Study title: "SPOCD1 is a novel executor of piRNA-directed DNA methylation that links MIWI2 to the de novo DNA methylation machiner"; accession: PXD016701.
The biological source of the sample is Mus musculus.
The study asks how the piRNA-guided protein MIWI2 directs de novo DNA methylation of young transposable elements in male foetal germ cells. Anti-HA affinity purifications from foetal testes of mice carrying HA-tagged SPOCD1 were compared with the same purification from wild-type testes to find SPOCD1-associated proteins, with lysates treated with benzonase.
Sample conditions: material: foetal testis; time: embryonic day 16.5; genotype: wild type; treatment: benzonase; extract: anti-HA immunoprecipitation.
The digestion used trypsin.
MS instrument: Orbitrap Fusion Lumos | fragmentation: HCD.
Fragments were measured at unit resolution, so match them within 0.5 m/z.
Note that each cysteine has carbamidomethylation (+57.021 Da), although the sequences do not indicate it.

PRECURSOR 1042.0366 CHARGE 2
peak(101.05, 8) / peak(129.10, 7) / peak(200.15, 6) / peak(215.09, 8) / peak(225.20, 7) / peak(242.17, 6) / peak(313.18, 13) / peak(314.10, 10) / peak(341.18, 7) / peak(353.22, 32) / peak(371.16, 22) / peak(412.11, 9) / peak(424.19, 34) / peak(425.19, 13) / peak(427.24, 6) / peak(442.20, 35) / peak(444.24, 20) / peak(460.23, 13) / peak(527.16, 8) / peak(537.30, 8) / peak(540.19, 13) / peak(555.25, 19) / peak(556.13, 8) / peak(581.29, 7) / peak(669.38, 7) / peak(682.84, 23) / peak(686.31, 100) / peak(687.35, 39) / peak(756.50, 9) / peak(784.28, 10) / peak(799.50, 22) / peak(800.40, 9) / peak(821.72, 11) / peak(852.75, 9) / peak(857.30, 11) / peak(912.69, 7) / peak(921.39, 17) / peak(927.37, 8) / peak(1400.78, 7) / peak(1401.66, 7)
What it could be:
  ELQALQGEGETQLPEGQKK: 99%
Mods: none
Calculated monoisotopic mass: 2082.0593 Da
Share of listed intensity explained: 71%
Protein's organism: Mus musculus
Measured neutral mass: 2082.059 Da
Order taken from the database: E1-L2, G7-T11, P14-E15, G16-K19
Assignments:
mz,ion
460.23,y4
686.31,y6
799.50,y7
927.37,y8
1400.78,y13
821.72,y15++
857.30,y16++
921.39,y17++
371.16,b3
442.20,b4
555.25,b5
129.10,y1-H2O
669.38,y6-NH3
225.20,b2-H2O
353.22,b3-H2O
424.19,b4-H2O
537.30,b5-H2O
215.09,a2
527.16,a5
556.13,b5 M+1
687.35,y6 M+1
800.40,y7 M+1
1401.66,y13 M+1